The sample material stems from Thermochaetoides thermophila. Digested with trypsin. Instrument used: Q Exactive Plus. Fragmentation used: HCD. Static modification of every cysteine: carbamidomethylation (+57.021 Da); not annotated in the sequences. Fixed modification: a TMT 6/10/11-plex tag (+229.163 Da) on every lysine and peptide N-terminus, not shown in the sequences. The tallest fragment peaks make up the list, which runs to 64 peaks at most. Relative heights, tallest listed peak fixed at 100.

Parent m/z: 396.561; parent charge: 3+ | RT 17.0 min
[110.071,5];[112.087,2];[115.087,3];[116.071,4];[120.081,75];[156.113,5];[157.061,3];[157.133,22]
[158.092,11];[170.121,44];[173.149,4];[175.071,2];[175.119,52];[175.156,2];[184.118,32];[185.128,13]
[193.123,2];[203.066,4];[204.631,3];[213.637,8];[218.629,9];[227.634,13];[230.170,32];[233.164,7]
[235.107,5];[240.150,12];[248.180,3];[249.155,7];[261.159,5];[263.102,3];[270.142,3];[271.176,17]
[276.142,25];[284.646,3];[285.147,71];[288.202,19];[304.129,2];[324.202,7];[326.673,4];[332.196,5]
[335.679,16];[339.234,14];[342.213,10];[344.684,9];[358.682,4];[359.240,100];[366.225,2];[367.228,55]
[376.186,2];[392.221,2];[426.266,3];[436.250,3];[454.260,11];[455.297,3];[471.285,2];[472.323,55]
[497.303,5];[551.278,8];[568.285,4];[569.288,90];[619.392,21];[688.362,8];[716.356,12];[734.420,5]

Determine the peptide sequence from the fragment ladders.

Precursor m/z 396.561, charge 3+, neutral mass 1186.661 Da.

y fragments, read from the C-terminus, starting with one water and one proton (19.018):
y1 175.119: +156.101 = R
y2 288.202: +113.083 = L/I
y3 359.240: +71.038 = A
y4 472.323: +113.083 = L/I
y5 619.392: +147.069 = F
y6 734.420: +115.028 = D
Whole peptide (MH+) minus the last y ion: 453.25 = a gap consistent with H + S, after taking off the terminal +229.16

b ions in order from the N-terminus, measured from a proton (1.007):
b1 367.228: +366.221 = H with the terminal +229.16
b2 454.260: +87.032 = S
b3 569.288: +115.028 = D
b4 716.356: +147.068 = F

HSDFLAIR matches; calculated mass 1186.666 Da. Caveat: nothing in these steps tells L from I.

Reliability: almost certain
Fragment ions: 110.071 is imm. H; 112.087 is imm. R-NH3; 120.081 is imm. F; 157.133 is LA-CO internal; 158.092 is y1-NH3; 175.071 is SD-CO internal; 175.119 is y1; 184.118 is b1(2+); 185.128 is LA internal; 203.066 is SD internal; 218.629 is b2-H2O(2+); 227.634 is b2(2+); 230.170 is tag ion; 233.164 is FL-CO internal; 235.107 is DF-CO internal; 261.159 is FL internal; 263.102 is DF internal; 271.176 is y2-NH3; 276.142 is b3-H2O(2+); 285.147 is b3(2+); 288.202 is y2; 332.196 is FLA internal; 339.234 is a1; 342.213 is y3-NH3; 358.682 is b4(2+); 359.240 is y3; 367.228 is b1; 376.186 is DFL internal; 426.266 is a2; 436.250 is b2-H2O; 454.260 is b2; 455.297 is y4-NH3; 472.323 is y4; 551.278 is b3-H2O; 569.288 is b3; 619.392 is y5; 688.362 is a4; 716.356 is b4; 734.420 is y6